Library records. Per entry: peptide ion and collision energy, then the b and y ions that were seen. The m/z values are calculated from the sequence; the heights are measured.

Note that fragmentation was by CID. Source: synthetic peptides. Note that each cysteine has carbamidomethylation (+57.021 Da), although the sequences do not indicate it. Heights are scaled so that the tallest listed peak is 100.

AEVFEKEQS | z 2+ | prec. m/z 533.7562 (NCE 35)
201.087 ... 41 b(2)
234.108 ... 4 y(2)
300.155 ... 34 b(3)
363.151 ... 2 y(3)
417.206 ... 12 b(7)^2
433.716 ... 33 y(7)^2
447.224 ... 15 b(4)
481.235 ... 100 b(8)^2
491.246 ... 18 y(4)
498.238 ... 3 y(8)^2
576.266 ... 11 b(5)
620.289 ... 31 y(5)
704.361 ... 4 b(6)
767.357 ... 70 y(6)
833.404 ... 16 b(7)
866.425 ... 49 y(7)
961.463 ... 7 b(8)

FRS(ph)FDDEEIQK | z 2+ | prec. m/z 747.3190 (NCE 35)
275.171 ... 15 y(2)
304.177 ... 24 b(2)
323.674 ... 1 y(5)^2
388.255 ... 23 y(3)
438.701 ... 2 y(7)^2
471.175 ... 14 b(3)
489.174 ... 3 b(7)^2
512.235 ... 2 y(8)^2
517.298 ... 32 y(4)
553.695 ... 10 b(8)^2
595.734 ... 3 y(9)^2
610.237 ... 6 b(9)^2
618.244 ... 6 b(4)
646.341 ... 100 y(5)
673.785 ... 5 y(10)^2
674.266 ... 7 b(10)^2
733.271 ... 51 b(5)
761.368 ... 54 y(6)
848.297 ... 56 b(6)
876.395 ... 18 y(7)
977.340 ... 23 b(7)
1023.463 ... 35 y(8)
1106.383 ... 45 b(8)
1190.461 ... 13 y(9)
1219.467 ... 48 b(9)
1347.525 ... 34 b(10)

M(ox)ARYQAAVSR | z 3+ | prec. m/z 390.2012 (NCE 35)
216.632 ... 2 y(4)^2
252.150 ... 1 y(5)^2
262.151 ... 8 y(2)
333.655 ... 12 b(5)^2
361.219 ... 22 y(3)
369.174 ... 100 b(6)^2
404.692 ... 6 b(7)^2
432.257 ... 18 y(4)
454.226 ... 2 b(8)^2
475.762 ... 3 y(8)^2
503.294 ... 13 y(5)
511.281 ... 4 y(9)^2
538.244 ... 1 b(4)
666.303 ... 2 b(5)
737.340 ... 2 b(6)